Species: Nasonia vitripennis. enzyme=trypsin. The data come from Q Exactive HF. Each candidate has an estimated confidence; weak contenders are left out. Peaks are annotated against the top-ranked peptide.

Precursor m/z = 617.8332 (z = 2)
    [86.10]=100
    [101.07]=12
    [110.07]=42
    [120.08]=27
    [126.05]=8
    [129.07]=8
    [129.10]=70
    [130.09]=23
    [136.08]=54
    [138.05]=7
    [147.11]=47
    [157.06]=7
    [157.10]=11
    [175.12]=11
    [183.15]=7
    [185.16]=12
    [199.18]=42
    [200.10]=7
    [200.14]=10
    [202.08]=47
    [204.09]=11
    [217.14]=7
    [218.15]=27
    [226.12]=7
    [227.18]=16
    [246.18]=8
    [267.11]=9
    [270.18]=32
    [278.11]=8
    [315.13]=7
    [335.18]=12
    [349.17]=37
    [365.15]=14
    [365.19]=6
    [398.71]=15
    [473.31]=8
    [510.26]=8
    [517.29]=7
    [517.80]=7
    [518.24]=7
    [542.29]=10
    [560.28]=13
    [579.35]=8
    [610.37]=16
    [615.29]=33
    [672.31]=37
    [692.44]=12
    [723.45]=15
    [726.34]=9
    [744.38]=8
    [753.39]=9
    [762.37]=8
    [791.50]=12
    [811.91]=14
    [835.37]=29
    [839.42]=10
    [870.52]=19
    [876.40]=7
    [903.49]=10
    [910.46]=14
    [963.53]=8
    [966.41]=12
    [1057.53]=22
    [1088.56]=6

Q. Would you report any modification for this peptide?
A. None.

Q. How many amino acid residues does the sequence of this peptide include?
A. 10 residues.

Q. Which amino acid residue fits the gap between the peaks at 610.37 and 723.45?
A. Here the gap is 113.08, a match for leucine or isoleucine (L/I) with its residue mass of 113.08.

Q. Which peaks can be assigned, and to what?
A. [(147.11, "y1"), (246.18, "y2"), (473.31, "y4"), (610.37, "y5"), (723.45, "y6"), (870.52, "y7"), (517.29, "y8^2"), (202.08, "b2"), (365.15, "b3"), (762.37, "b6"), (876.40, "b7"), (1088.56, "b9"), (129.10, "y1-H2O"), (130.09, "y1-NH3"), (365.19, "int LHN"), (86.10, "imm(L/I)"), (110.07, "imm(H)"), (120.08, "imm(F)"), (136.08, "imm(Y)")]

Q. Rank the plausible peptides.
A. {"SNYFLHNIVK": 0.99}

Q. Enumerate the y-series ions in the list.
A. y1, y2, y4, y5, y6, y7 and y8.

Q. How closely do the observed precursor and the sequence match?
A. Calculated m/z 617.8326 implies an error of +1.0 ppm.

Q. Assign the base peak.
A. The ion observed at m/z 86.10 is imm(L/I). It represents the immonium ion of leucine or isoleucine.